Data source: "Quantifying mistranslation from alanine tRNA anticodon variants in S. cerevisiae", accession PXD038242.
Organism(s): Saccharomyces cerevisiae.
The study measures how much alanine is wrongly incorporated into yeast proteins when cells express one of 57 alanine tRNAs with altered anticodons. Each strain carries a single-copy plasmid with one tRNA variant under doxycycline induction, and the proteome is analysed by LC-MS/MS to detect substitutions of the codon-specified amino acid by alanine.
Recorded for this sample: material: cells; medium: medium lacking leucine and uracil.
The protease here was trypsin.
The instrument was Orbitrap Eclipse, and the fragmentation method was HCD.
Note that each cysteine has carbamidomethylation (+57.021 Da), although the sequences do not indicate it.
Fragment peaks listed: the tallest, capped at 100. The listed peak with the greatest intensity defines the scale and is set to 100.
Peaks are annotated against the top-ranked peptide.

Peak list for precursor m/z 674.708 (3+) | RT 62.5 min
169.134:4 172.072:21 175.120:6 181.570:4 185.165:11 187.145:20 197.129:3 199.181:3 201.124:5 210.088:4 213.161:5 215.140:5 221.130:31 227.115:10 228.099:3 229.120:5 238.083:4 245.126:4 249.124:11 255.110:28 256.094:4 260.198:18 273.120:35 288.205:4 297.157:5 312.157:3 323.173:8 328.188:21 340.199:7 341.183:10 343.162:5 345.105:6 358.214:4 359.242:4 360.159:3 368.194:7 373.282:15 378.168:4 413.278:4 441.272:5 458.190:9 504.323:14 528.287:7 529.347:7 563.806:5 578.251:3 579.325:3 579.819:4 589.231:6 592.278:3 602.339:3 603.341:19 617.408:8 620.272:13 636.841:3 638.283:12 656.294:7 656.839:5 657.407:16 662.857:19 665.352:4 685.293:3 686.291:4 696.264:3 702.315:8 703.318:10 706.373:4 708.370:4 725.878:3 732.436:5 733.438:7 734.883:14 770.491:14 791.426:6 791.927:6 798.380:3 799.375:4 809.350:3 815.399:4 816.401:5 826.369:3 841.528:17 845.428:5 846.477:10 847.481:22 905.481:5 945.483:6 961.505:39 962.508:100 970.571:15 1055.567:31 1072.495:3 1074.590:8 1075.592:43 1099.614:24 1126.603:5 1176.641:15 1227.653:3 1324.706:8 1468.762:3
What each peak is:
m/z 175.12: y1 +R
m/z 579.33: y4 +K[+42.0106]AY
m/z 708.37: y5 +E
m/z 845.43: y6 +H
m/z 1055.57: y8 +PL
m/z 528.29: y8++
m/z 1126.60: y9 +A
m/z 563.81: y9++
m/z 1227.65: y10 +T
m/z 1324.71: y11 +P
m/z 662.86: y11++
m/z 706.37: y12++ +S
m/z 1468.76: y13 +G
m/z 734.88: y13++
m/z 791.43: y14++ +L
m/z 905.48: y16++ +DL
m/z 213.16: b2 +IV
m/z 328.19: b3 +D
m/z 441.27: b4 +L
m/z 725.88: y13-H2O++
m/z 185.17: a2
m/z 413.28: a4
m/z 791.93: y14++ isotope
Interpretation: IVDLLGSPTAPLHEK[+42.0106]AYR
How sure: confident, 99%
Not ruled out: n/a
Chemical formula: C92H148N24O27
Calculated mass: 2021.0946 Da
Bonds covered: 13 of 17
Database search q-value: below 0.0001
Protein: Nucleolar pre-ribosomal-associated protein 1 (URB1, P34241)
Protein positions: 1551-1568
Organism: Saccharomyces cerevisiae
Neutral mass: 2021.102 Da
Residues whose order the peaks leave open: I1-V2, P11-L12, K15-Y17